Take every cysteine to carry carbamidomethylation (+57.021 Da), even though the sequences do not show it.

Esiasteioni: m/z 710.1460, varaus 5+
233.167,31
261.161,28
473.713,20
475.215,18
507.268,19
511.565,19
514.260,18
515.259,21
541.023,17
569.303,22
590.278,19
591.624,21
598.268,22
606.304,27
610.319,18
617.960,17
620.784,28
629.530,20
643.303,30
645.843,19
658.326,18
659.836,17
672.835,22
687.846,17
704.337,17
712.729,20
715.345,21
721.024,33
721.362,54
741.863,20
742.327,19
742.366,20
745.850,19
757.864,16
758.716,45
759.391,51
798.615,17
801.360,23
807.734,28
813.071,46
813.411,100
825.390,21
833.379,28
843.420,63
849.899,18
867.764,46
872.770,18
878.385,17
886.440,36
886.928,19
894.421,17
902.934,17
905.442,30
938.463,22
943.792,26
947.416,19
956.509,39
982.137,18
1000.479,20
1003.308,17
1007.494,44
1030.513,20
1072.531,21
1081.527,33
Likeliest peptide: FLNSAADNNYYLFLEHDAHNQIITVEHTEK
ID confidence: probable, 90%
PTMs: none | Precursor mass error: +2.4 ppm | Observed mass: 3545.694 Da | Order not shown by the fragments: F1-L2, N3-N8, L14-E15, H16-D17, A18-I22, H27-K30
Annotated peaks: a2 (233.17); b2 (261.16); y13 3+ (507.27); y4 (514.26); b5-H2O (515.26); y5 (643.30); y18 3+ (721.02); y18 3+ 13C (721.36); y6 (742.37); y19 3+ (758.72); y20 3+ (813.07); y20 3+ 13C (813.41); b8 (833.38); y7 (843.42); y15 2+ (886.44); y22 3+ (905.44); b9 (947.42); y8 (956.51); y17 2+ (1007.49); y18-NH3 2+ (1072.53)

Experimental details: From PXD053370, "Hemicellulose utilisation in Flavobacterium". Sample source (organism): Flavobacterium sp. F52. Conditions of this sample: strain: DSM2064 (UW101); material: whole cells; medium: minimal A medium with xyloglucan. Proteins were digested with trypsin. Instrument: Orbitrap Fusion.